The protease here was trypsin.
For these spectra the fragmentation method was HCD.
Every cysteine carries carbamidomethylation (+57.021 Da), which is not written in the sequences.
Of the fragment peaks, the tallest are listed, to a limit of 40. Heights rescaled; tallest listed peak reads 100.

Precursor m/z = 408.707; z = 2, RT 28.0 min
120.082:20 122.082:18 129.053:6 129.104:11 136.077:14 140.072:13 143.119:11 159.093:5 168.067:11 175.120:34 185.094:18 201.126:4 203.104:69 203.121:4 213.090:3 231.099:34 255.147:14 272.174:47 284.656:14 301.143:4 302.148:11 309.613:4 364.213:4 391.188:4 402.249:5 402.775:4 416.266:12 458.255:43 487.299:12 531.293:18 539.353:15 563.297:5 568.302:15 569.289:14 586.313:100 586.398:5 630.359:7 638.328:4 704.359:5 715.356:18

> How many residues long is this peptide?
A total of 6 residues.

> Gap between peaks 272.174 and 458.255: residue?
The gap comes to 186.081. The residue that fits is tryptophan (W), residue mass 186.079.

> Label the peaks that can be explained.
y1 = 175.120, y2 = 272.174, y3 = 458.255, y4 = 586.313, y5 = 715.356, b2 = 231.099, y2-NH3 = 255.147, y4-H2O = 568.302, y4-NH3 = 569.289, b2-H2O = 213.090, a2 = 203.104, imm(W) = 159.093

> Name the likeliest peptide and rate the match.
  TEQWPR (0.99)

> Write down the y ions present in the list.
y1, y2, y3, y4 and y5.

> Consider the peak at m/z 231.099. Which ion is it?
At m/z 231.099 the ion is b2, which denotes the first 2 residues (TE), charge 1+.

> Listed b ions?
b2.

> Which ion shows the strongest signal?
The peak at m/z 586.313 is assigned to y4, which represents the last 4 residues (QWPR), charge 1+.